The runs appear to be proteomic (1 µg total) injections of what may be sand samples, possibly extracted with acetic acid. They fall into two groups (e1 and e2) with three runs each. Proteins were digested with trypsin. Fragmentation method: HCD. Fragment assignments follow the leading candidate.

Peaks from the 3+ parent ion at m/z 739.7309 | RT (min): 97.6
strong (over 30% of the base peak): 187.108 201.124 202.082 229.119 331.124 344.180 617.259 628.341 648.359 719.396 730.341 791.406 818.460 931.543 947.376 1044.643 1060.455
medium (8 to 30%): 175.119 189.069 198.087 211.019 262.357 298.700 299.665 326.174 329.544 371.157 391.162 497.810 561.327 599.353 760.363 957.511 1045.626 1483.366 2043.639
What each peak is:
mz,ion
561.327,y5
648.359,y6
719.396,y7
818.460,y8
931.543,y9
1044.643,y10
202.082,b2
331.124,b3
947.376,b8
1060.455,b9
201.124,y2-NH3
326.174,int(TEL-H2O)
344.180,int(TEL)
391.162,int(FEN)
617.259,int(PEFEN)
730.341,int(PEFENI)
Match: NSEPEFENIILLVASTELAK
Confidence in the match: 0.99
Other possibilities: nothing close
Modifications: none | Molecular formula: C99H161N23O34 | Theoretical neutral mass: 2216.1576 Da | Share of listed intensity explained: 56% | Backbone bonds with an ion: 10 of 19 | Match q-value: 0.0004